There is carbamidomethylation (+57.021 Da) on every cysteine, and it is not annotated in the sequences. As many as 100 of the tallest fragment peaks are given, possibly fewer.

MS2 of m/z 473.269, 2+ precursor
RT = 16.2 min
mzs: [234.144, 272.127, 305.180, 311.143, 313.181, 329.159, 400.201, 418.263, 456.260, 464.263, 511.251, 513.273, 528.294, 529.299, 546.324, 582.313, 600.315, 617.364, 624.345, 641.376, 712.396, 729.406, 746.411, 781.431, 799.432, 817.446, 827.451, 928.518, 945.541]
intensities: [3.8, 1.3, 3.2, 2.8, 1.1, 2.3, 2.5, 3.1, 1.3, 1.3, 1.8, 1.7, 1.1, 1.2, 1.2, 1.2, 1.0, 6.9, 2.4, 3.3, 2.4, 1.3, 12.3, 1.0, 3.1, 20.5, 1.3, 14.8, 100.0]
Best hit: KAEAQLASK
Assignment confidence: confident
Modifications: none; Theoretical neutral mass: 944.5291 Da; Share of listed intensity explained: 82%; Bonds covered: 8 of 8; Neutral mass: 944.523 Da; Stretches of unproven order: none
Annotation: [(234.144, "y2"), (305.180, "y3"), (418.263, "y4"), (546.324, "y5"), (617.364, "y6"), (746.411, "y7"), (817.446, "y8"), (712.396, "b7"), (799.432, "b8"), (529.299, "y5-17"), (511.251, "b5-17"), (624.345, "b6-17"), (781.431, "b8-18"), (464.263, "precursor-18(2+)"), (945.541, "precursor")]

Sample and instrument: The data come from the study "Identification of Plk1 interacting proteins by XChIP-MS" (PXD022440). This sample is of Xenopus laevis origin. Experimental condition: material: chromatin immunoprecipitate from sperm nuclei replicated in egg extract; extract: formaldehyde cross-linked chromatin immunoprecipitation, in-gel tryptic digest. The protease here was trypsin. Source instrument: TripleTOF 4600.